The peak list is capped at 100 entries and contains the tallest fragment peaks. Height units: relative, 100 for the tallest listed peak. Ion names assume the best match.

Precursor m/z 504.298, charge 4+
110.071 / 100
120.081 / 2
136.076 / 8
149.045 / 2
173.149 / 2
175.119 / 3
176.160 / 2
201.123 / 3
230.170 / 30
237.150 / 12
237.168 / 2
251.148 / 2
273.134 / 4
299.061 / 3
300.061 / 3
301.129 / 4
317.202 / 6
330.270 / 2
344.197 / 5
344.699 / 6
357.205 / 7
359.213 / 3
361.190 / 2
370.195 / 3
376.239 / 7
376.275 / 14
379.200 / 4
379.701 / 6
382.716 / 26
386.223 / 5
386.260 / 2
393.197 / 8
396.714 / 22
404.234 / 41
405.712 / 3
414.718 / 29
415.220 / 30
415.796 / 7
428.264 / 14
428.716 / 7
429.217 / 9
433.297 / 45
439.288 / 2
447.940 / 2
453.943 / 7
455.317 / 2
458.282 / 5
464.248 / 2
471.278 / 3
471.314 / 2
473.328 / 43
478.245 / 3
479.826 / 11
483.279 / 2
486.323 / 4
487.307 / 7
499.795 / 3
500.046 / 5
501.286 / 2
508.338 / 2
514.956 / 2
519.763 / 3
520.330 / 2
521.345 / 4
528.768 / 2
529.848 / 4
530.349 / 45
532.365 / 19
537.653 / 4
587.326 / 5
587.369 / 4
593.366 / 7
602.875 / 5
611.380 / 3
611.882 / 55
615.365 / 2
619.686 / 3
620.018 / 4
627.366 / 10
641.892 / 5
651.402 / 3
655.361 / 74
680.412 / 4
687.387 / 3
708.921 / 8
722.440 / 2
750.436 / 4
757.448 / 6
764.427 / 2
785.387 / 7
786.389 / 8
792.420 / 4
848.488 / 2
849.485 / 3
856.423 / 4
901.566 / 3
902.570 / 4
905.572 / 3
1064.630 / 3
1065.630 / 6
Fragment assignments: 376.275 -> y1 +K[TMT6plex] | 473.328 -> y2 +P | 237.168 -> y2 2+ | 415.796 -> y3 2+ +K[TMT6plex] | 479.826 -> y4 2+ +Q | 530.349 -> y5 2+ +T | 611.882 -> y6 2+ +Y | 680.412 -> y7 2+ +H | 453.943 -> y7 3+ | 708.921 -> y8 2+ +G | 757.448 -> y9 2+ +P | 537.653 -> y10 3+ +P | 849.485 -> y11 2+ +S | 317.202 -> b1 +[TMT6plex]-S | 404.234 -> b2 +S | 501.286 -> b3 +P | 655.361 -> b5 +PG | 792.420 -> b6 +H | 396.714 -> b6 2+ | 478.245 -> b7 2+ +Y | 528.768 -> b8 2+ +T | 455.317 -> y2-H2O | 471.314 -> y4-NH3 2+ | 521.345 -> y5-H2O 2+ | 602.875 -> y6-H2O 2+ | 386.223 -> b2-H2O | 483.279 -> b3-H2O | 519.763 -> b8-H2O 2+ | 376.239 -> a2 | 627.366 -> a5 | 764.427 -> a6 | 499.795 -> precursor-H2O 4+ | 500.046 -> precursor-NH3 4+ | 273.134 -> internal HY-CO | 301.129 -> internal HY | 486.323 -> internal QK[TMT6plex] | 587.369 -> internal TQK[TMT6plex] | 750.436 -> internal YTQK[TMT6plex] | 110.071 -> imm(H) | 136.076 -> imm(Y) | 230.170 -> intact tag
Suggested sequence: [TMT6plex]-SSPPGHYTQK[TMT6plex]PK[TMT6plex]
Estimated probability: 99%
Mods: a TMT 6/10/11-plex tag on the N-terminus, a TMT 6/10/11-plex tag on K10 and a TMT 6/10/11-plex tag on K12
Theoretical neutral mass: 2013.1616 Da
Explained intensity: 60%
Bond coverage: 11 of 11
Protein match: OCIA domain-containing protein 1 (Ociad1, Q9CRD0)
Order taken from the database: none

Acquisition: The specimen is from Mus musculus. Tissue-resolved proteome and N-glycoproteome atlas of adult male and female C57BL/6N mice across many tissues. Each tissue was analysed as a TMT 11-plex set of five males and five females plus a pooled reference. The sample: strain: C57BL/6N; sex: male and female mixed in TMT set. The proteins were cleaved with trypsin. The spectra come from Orbitrap Exploris 240, and fragmentation was by HCD.